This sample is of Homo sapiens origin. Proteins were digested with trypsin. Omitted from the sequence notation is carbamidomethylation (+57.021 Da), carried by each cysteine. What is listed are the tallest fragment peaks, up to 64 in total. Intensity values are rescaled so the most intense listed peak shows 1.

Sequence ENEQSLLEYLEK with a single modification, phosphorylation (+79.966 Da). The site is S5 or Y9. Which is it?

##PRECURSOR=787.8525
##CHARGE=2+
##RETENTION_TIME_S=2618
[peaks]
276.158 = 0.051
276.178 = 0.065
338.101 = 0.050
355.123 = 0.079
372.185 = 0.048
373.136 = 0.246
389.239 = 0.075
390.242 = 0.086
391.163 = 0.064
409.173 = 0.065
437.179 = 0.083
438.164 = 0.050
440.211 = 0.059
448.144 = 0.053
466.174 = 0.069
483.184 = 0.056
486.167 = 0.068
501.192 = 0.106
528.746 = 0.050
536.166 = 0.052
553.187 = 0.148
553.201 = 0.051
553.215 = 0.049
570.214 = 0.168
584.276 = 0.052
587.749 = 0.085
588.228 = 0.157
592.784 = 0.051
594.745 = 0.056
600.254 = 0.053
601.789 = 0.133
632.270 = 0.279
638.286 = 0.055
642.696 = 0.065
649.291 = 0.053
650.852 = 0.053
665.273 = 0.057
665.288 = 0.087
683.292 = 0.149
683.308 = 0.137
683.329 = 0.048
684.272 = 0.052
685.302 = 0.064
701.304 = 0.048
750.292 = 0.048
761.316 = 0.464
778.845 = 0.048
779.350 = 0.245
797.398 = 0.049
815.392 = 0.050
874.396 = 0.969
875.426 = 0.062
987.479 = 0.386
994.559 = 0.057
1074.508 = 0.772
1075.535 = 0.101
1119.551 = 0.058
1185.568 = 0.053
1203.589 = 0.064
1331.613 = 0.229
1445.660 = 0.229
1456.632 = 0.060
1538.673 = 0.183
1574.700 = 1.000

Ion(s) y(5) at 761.316, y(6) at 874.396 and y(7) at 987.479: match for Y9, no match for S5. Site: Y9. Peptide: ENEQSLLEY(ph)LEK.

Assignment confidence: 99%
Peak assignments: 276.158 [y(2)], 355.123 [b(3)-H2O], 373.136 [b(3)], 389.239 [y(3)], 483.184 [b(4)-H2O], 486.167 [int. LEY(ph)], 501.192 [b(4)], 570.214 [b(5)-H2O], 588.228 [b(5)], 592.784 [y(9)-H2O++], 601.789 [y(9)++], 632.270 [y(4)], 683.292 [b(6)-H2O], 701.304 [b(6)], 761.316 [y(5)], 778.845 [precursor-H2O++], 779.350 [precursor-NH3++], 874.396 [y(6)], 987.479 [y(7)], 1074.508 [y(8)], 1331.613 [y(10)], 1445.660 [y(11)], 1574.700 [precursor]